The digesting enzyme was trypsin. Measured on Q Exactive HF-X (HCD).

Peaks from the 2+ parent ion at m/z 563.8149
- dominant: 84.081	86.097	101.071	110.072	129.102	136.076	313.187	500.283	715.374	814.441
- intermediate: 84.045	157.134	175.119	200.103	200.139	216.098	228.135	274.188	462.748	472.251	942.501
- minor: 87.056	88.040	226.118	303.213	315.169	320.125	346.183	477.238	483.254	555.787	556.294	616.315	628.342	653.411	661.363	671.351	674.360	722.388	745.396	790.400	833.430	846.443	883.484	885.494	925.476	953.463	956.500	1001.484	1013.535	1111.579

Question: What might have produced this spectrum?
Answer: LAQVSQPEVR
Conf.: 0.99

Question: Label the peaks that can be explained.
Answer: 175.119: y1, 274.188: y2, 500.283: y4, 628.342: y5, 715.374: y6, 814.441: y7, 942.501: y8, 1013.535: y9, 313.187: b3, 483.254: y4-17, 925.476: y8-17, 462.748: y8-18^2, 157.134: a2, 200.103: int AQ, 200.139: int QV-28, 216.098: int SQ, 226.118: int QP, 228.135: int QV, 84.045: imm(E-18), 86.097: imm(L/I), 101.071: imm(Q)